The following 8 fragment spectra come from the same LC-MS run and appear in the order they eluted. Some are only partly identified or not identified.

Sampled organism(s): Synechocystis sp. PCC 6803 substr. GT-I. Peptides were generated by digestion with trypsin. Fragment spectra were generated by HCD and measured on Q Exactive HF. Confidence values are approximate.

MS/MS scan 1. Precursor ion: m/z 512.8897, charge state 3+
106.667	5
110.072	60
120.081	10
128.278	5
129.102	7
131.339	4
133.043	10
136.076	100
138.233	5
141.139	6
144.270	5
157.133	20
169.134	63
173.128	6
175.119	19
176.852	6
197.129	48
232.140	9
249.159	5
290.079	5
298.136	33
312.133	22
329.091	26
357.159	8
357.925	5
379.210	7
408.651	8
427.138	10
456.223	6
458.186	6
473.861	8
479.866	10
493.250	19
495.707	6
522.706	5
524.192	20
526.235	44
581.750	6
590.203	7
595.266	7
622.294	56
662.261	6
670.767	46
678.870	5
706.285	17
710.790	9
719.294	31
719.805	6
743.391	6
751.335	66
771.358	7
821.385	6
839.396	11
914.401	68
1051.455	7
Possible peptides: {"(+26)-VAC(cam)EHYEENFGR": 0.75}
Marked peaks:
imm. H: 110.072
imm. F: 120.081
imm. C(cam): 133.043
imm. Y: 136.076
a2: 169.134
y1: 175.119
b2: 197.129
y2: 232.140
int. C(cam)E: 290.079
b5^2+: 312.133
b3: 357.159
y3: 379.210
int. C(cam)EH: 427.138
b7^2+: 458.186
y4: 493.250
b8^2+: 522.706
y8^2+: 526.235
y9-H2O^2+: 581.750
int. C(cam)EHY: 590.203
y5: 622.294
y10-NH3^2+: 662.261
y10^2+: 670.767
y11^2+: 706.285
y6: 751.335
y7: 914.401
y8: 1051.455

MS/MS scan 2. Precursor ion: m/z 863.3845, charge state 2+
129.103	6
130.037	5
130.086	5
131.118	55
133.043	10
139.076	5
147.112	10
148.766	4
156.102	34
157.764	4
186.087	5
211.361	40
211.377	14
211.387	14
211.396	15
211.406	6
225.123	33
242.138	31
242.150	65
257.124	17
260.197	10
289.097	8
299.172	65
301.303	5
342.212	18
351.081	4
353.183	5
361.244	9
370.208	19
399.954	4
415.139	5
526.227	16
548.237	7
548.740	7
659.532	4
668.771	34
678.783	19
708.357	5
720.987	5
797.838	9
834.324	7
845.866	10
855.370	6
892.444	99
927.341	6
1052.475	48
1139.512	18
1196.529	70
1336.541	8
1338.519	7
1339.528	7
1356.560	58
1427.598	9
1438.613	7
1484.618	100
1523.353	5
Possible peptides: {"LQGAC(cam)GSC(cam)PSS(fo)TMTLK": 0.50, "LQGAC(cam)GSC(cam)PSST(fo)MTLK": 0.30, "LQGAC(cam)GSC(cam)PS(fo)STMTLK": 0.05}
The doubt is over which residue is modified.
Marked peaks under the best match:
y1-H2O: 129.103
y1-NH3: 130.086
imm. C(cam): 133.043
y1: 147.112
int. QG: 186.087
b2-NH3: 225.123
b2: 242.150
int. QGA: 257.124
y2: 260.197
int. GAC(cam): 289.097
b3: 299.172
a4: 342.212
b4-NH3: 353.183
y3: 361.244
b4: 370.208
y12^2+: 678.783
y6: 708.357
y15-H2O^2+: 797.838
b8: 834.324
y8: 892.444
y9: 1052.475
y10: 1139.512
y11: 1196.529
y12-NH3: 1339.528
y12: 1356.560
y13: 1427.598
y14: 1484.618

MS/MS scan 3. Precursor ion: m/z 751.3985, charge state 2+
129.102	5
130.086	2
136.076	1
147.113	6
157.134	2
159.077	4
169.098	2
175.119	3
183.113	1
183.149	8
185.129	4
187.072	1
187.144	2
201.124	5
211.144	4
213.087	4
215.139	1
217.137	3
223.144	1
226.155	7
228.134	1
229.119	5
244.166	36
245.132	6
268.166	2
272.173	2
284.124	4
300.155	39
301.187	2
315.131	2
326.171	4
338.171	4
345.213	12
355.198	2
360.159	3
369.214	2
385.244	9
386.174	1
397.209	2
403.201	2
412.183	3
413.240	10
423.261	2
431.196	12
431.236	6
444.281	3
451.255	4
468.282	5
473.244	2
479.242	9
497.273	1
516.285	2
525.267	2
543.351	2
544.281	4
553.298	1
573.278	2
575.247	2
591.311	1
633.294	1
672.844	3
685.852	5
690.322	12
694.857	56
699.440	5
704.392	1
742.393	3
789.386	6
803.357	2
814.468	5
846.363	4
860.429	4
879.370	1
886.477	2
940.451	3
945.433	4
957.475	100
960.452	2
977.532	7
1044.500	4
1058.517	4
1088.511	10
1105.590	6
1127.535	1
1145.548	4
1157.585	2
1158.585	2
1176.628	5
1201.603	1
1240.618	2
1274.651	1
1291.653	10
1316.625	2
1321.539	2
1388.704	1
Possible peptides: {"LPN(deam)AQYN(deam)GVVVTPK": 0.99}
Bonds covered: 12 of 13
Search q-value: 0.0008
Order not shown by the fragments: G8-V9
Marked peaks:
y1-H2O: 129.102
y1-NH3: 130.086
imm. Y: 136.076
y1: 147.113
a2: 183.149
b2: 211.144
y2-H2O: 226.155
y2: 244.166
int. PN(deam)A: 284.124
int. N(deam)AQ: 315.131
b3: 326.171
y3: 345.213
a4: 369.214
b4: 397.209
int. PN(deam)AQ: 412.183
y4: 444.281
a5: 497.273
b5: 525.267
y5: 543.351
y10^2+: 553.298
int. PN(deam)AQY: 575.247
y13-H2O^2+: 685.852
y13^2+: 694.857
y7: 699.440
parent-H2O^2+: 742.393
b7: 803.357
y8: 814.468
y9: 977.532
b10: 1058.517
y10: 1105.590
b11: 1157.585
b11 M+1: 1158.585
y11: 1176.628
b12-H2O: 1240.618
y12: 1291.653
y13: 1388.704

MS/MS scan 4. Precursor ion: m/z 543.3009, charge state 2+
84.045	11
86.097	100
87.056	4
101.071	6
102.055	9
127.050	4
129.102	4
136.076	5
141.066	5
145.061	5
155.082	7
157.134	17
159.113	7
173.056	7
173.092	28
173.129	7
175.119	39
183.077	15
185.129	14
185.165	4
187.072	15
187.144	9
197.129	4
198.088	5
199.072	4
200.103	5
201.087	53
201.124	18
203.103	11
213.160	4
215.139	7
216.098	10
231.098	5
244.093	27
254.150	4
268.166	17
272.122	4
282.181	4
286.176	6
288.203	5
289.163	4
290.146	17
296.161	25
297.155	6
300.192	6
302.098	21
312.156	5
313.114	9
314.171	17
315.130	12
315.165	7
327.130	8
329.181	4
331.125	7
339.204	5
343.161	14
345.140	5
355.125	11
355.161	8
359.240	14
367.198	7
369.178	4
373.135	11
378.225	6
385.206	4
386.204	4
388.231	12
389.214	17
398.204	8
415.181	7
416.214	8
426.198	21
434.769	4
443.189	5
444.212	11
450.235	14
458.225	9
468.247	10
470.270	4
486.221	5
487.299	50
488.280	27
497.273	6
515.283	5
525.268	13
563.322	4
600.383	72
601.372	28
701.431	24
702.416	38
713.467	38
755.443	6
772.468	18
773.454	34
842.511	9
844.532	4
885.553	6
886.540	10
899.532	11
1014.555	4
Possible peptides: {"AN(deam)GEIIQALR": 0.99}
Bonds covered: 9 of 9
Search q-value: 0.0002
Order not shown by the fragments: none
Marked peaks:
imm. E-H2O: 84.045
imm. L/I: 86.097
imm. Q: 101.071
imm. E: 102.055
y1: 175.119
b2: 187.072
a3: 216.098
b3: 244.093
y2: 288.203
int. N(deam)GE: 302.098
a4: 345.140
b4-H2O: 355.125
y3: 359.240
b4: 373.135
int. N(deam)GEI: 415.181
a5: 458.225
y4-NH3: 470.270
b5: 486.221
y4: 487.299
y5: 600.383
y6: 713.467
y7: 842.511
y8: 899.532
y9: 1014.555

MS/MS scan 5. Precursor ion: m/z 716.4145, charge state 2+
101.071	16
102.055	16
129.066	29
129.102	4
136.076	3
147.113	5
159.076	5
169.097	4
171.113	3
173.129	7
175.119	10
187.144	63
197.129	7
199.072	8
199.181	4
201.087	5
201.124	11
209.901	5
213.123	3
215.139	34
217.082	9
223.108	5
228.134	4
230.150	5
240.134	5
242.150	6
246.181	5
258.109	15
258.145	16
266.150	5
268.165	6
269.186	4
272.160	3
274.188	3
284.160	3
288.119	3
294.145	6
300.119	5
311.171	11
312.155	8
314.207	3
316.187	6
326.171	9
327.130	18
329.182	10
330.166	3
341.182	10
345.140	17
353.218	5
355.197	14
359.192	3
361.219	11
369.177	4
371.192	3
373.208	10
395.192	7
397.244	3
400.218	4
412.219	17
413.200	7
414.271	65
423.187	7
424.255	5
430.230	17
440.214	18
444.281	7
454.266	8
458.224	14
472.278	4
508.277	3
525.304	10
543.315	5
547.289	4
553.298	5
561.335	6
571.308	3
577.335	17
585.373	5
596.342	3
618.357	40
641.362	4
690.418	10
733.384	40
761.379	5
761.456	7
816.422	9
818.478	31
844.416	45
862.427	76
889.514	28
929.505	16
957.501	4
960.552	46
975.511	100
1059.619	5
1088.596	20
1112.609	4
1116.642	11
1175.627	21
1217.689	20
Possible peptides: {"TITGVAAGALYPAVK": 0.99}
Bonds covered: 12 of 14
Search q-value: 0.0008
Order not shown by the fragments: T1-I2, P12-A13
Marked peaks:
y1-H2O: 129.102
imm. Y: 136.076
y1: 147.113
a2: 187.144
b2-H2O: 197.129
b2: 215.139
int. GVA: 228.134
int. TGV-H2O: 240.134
int. VAA: 242.150
y2: 246.181
int. TGV: 258.145
int. PAV: 268.165
int. ITG: 272.160
b3: 316.187
int. TGVA: 329.182
b4-H2O: 355.197
b4: 373.208
y4-NH3: 397.244
y4: 414.271
a5: 444.281
b5-H2O: 454.266
b5: 472.278
b6-H2O: 525.304
b6: 543.315
y5: 577.335
b7-H2O: 596.342
y6: 690.418
y7: 761.456
y8: 818.478
y9: 889.514
y10: 960.552
y11: 1059.619
y12: 1116.642
y13: 1217.689

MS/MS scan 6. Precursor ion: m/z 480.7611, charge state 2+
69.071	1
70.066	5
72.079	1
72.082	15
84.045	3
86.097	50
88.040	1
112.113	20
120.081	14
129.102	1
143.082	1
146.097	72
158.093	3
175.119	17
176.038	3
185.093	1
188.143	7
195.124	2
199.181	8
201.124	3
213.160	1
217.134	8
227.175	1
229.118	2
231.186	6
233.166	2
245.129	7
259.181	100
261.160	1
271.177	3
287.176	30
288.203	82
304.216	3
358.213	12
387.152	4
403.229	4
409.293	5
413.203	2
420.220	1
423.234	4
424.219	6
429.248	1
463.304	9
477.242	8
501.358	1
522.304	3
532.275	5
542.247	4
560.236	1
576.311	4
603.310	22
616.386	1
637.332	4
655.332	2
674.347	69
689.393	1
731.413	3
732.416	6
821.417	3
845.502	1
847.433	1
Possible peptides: {"(+26)-IFAAEDIR": 0.85}
Bonds covered: 7 of 7
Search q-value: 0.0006
Order not shown by the fragments: none
Marked peaks:
imm. E-H2O: 84.045
imm. L/I: 86.097
imm. D: 88.040
a1: 112.113
imm. F: 120.081
int. AA: 143.082
y1-NH3: 158.093
y1: 175.119
int. DI-CO: 201.124
int. DI: 229.118
a2: 259.181
y2-NH3: 271.177
b2: 287.176
y2: 288.203
b3: 358.213
int. AAED: 387.152
y3: 403.229
b4: 429.248
y4: 532.275
y5: 603.310
y6: 674.347
y7: 821.417

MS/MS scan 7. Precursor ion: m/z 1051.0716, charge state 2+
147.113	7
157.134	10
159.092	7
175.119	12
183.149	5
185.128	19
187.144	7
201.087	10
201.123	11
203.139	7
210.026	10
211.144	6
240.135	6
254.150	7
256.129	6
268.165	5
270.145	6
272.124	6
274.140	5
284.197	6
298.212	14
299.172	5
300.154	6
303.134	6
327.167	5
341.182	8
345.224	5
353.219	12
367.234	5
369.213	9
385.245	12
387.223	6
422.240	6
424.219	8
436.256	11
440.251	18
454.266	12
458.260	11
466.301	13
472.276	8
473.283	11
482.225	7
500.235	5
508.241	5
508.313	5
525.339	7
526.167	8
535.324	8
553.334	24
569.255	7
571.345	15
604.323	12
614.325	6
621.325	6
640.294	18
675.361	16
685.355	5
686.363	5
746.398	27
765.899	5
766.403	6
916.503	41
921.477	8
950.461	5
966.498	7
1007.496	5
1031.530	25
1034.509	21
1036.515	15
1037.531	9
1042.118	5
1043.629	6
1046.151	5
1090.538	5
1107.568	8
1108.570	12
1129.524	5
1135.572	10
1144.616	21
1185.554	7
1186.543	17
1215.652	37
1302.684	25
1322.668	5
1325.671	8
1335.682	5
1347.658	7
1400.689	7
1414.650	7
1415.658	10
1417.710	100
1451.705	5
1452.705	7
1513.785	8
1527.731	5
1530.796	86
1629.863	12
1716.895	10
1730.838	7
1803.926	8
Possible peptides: {"ALLSSVLN(deam)SALDGIAAMQAVR": 0.99}
Bonds covered: 17 of 20
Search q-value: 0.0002
Order not shown by the fragments: A1-L2, G13-I14, A19-V20
Marked peaks:
a2: 157.134
y1: 175.119
b2: 185.128
int. LS: 201.123
int. SSV-H2O: 256.129
int. SSV: 274.140
b3: 298.212
int. QAV: 299.172
int. ALD: 300.154
y3: 345.224
b4-H2O: 367.234
b4: 385.245
int. LSSV: 387.223
b5-H2O: 454.266
b5: 472.276
y4: 473.283
b6-H2O: 553.334
b6: 571.345
y5: 604.323
y6: 675.361
y7: 746.398
y15^2+: 765.899
y15^2+ M+1: 766.403
y9: 916.503
y10: 1031.530
y11: 1144.616
y12: 1215.652
y13: 1302.684
y14-NH3: 1400.689
y14: 1417.710
y15: 1530.796
y16: 1629.863
y17: 1716.895
y18: 1803.926

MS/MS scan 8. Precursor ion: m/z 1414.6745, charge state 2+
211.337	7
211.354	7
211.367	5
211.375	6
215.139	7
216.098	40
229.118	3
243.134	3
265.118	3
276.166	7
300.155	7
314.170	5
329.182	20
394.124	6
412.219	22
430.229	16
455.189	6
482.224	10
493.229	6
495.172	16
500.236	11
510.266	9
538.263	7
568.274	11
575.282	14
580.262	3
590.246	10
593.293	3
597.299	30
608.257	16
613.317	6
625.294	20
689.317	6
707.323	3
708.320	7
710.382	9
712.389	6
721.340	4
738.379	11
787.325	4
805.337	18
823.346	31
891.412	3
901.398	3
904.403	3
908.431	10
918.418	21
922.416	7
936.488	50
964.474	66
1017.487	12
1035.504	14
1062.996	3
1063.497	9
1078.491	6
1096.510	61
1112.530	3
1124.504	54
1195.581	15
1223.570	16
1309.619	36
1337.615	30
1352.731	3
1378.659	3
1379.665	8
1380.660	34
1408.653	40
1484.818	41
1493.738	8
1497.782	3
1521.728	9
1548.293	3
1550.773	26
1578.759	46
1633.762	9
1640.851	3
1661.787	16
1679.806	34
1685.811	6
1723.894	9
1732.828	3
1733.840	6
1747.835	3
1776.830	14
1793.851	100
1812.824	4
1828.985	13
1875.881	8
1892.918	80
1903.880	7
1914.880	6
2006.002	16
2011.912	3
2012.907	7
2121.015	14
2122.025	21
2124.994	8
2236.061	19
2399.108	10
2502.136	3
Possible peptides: unknown